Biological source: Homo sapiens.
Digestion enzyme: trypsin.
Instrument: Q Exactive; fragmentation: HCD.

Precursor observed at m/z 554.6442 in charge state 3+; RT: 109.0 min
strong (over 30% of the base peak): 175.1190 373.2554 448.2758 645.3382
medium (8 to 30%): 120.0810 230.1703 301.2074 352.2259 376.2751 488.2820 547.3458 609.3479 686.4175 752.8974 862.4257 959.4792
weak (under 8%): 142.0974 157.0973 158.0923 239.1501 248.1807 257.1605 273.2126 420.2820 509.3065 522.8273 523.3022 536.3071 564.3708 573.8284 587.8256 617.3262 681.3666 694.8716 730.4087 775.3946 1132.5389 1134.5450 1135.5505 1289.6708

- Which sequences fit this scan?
  - (tmt)-AFVRPSGTEDVVR [high]

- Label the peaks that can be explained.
  645.3382 = b10++; 175.1190 = y1; 373.2554 = y3; 448.2758 = b2; 959.4792 = y9; 230.1703 = tag ion; 686.4175 = b4-NH3; 301.2074 = b1; 862.4257 = y8; 120.0810 = F immonium; 547.3458 = b3; 352.2259 = b4++; 488.2820 = y4; 158.0923 = y1-NH3; 587.8256 = b9++; 617.3262 = y5; 694.8716 = b11++; 257.1605 = y2-NH3; 1289.6708 = b10; 523.3022 = b8++; 420.2820 = a2; 273.2126 = a1; 681.3666 = y12++; 775.3946 = y7

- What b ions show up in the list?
  b1, b2, b3, b4, b8, b9, b10 and b11.

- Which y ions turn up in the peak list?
  y1, y3, y4, y5, y7, y8, y9 and y12.

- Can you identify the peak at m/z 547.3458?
  Ion b3 is the peak at m/z 547.3458: the first 3 residues (AFV), charge 1+.

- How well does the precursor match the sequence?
  Calculated m/z: 554.6439; error: +0.5 ppm.